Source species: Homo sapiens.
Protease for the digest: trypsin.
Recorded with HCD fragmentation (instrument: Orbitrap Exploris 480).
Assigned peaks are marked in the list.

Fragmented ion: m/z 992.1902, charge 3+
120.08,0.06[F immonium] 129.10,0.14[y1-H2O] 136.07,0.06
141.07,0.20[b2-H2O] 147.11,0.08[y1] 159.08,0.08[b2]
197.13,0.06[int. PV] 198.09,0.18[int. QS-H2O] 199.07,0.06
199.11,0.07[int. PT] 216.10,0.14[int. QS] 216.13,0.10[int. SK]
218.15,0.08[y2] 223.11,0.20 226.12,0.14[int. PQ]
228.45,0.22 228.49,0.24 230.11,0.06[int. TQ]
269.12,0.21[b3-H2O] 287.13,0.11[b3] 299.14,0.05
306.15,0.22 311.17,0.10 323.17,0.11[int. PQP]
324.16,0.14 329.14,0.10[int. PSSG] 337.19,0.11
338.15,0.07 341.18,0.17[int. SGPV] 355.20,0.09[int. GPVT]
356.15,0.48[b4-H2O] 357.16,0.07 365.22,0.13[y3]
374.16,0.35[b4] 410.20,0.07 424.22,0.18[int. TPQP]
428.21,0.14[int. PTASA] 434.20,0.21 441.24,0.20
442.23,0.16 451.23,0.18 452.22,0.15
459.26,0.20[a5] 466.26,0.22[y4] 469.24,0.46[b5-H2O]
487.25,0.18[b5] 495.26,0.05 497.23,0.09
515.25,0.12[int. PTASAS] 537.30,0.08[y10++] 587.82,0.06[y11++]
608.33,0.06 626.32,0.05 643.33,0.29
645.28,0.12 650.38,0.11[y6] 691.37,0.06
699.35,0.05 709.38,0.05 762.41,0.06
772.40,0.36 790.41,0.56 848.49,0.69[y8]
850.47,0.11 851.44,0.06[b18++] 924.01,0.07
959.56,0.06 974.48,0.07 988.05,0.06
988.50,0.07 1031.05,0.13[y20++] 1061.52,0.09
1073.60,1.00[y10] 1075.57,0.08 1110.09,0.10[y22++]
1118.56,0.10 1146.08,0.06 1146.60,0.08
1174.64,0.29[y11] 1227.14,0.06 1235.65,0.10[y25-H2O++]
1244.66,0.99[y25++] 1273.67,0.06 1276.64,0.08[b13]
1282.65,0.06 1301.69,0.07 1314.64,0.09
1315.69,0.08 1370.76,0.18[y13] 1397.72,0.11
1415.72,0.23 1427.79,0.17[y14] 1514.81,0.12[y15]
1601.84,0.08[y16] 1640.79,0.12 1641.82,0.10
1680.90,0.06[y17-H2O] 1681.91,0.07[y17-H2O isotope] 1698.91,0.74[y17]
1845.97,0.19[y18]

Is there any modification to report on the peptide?
No, none.

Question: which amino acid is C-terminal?
It is lysine (K).

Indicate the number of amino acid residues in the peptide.
Its length is 30 residues.

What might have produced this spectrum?
* GTQSLPTASASKFPSSGPVTPQPTALTFAK - 99%

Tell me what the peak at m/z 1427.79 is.
The signal at m/z 1427.79 corresponds to y14, namely the last 14 residues (GPVTPQPTALTFAK), charge 1+.

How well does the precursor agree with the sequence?
That is an error of +1.4 ppm, since the calculated m/z is 992.1889.